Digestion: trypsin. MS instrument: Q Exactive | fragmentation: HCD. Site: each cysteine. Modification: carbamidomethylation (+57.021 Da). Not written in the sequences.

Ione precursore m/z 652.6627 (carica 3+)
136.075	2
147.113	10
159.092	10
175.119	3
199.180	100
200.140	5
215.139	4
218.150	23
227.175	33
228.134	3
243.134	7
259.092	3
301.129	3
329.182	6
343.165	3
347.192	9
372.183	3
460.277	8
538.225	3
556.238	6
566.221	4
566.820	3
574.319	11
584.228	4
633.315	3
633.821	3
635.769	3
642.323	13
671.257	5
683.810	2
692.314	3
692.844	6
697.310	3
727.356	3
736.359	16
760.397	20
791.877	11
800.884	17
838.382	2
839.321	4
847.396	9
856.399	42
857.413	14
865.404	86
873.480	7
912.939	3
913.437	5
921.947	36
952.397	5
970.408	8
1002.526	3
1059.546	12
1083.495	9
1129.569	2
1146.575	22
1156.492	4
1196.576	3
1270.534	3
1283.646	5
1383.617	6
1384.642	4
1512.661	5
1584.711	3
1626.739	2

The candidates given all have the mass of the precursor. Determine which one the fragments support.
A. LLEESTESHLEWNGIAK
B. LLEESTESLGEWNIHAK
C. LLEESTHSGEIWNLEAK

C (LLEESTHSGEIWNLEAK). Count the b and y ions that match: 10 for A, 10 for B and 20 for C.

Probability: 0.99
Assigned peaks: 147.113 y1 | 159.092 immonium W | 199.180 a2 | 200.140 y2-H2O | 215.139 internal-LE-CO | 218.150 y2 | 227.175 b2 | 228.134 internal-NL | 243.134 internal-LE | 259.092 internal-EE | 301.129 internal-WN | 329.182 y3-H2O | 347.192 y3 | 460.277 y4 | 574.319 y5 | 633.315 y11-H2O^2+ | 633.821 y11-H2O^2+ isotope | 642.323 y11^2+ | 692.844 y12^2+ | 727.356 y13-H2O^2+ | 736.359 y13^2+ | 760.397 y6 | 791.877 y14-H2O^2+ | 800.884 y14^2+ | 856.399 y15-H2O^2+ | 865.404 y15^2+ | 873.480 y7 | 912.939 y16-H2O^2+ | 913.437 y16-NH3^2+ | 921.947 y16^2+ | 1002.526 y8 | 1059.546 y9 | 1083.495 b10 | 1146.575 y10 | 1196.576 b11 | 1283.646 y11